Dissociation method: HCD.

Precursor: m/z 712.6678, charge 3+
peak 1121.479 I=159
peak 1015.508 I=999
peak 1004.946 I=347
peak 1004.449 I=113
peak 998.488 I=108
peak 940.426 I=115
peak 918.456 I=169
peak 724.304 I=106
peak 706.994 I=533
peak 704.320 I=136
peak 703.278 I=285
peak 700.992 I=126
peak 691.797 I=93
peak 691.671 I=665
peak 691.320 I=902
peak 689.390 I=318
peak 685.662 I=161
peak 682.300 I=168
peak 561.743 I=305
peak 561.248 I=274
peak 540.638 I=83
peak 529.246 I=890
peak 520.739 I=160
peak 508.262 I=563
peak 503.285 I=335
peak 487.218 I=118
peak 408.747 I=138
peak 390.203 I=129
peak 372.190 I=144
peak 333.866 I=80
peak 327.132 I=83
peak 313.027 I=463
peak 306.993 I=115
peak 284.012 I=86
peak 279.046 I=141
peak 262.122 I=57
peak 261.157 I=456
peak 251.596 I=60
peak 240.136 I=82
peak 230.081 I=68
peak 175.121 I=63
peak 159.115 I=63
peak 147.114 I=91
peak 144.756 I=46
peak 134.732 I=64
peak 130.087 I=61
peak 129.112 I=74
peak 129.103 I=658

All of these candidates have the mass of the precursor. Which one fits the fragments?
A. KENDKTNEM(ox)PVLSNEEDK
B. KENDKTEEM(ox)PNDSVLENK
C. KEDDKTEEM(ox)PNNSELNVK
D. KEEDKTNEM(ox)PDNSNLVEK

KENDKTEEM(ox)PNDSVLENK, option B. Counting the matched b and y ions gives 4 for A, 14 for B, 5 for C and 9 for D.

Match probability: 0.99
Explained peaks: {"y9": 1015.508, "y1-18": 129.103, "y9(2+)": 508.262, "precursor-17(3+)": 706.994, "y2": 261.157, "y4": 503.285, "y6": 689.390, "b9(2+)": 561.248, "y8": 918.456, "b9": 1121.479, "b3": 372.190, "y3": 390.203, "b4": 487.218, "y17(2+)": 1004.449, "y9-17": 998.488, "b12(2+)": 724.304, "y1": 147.114, "int. PND": 327.132, "b2-18": 240.136, "y1-17": 130.087}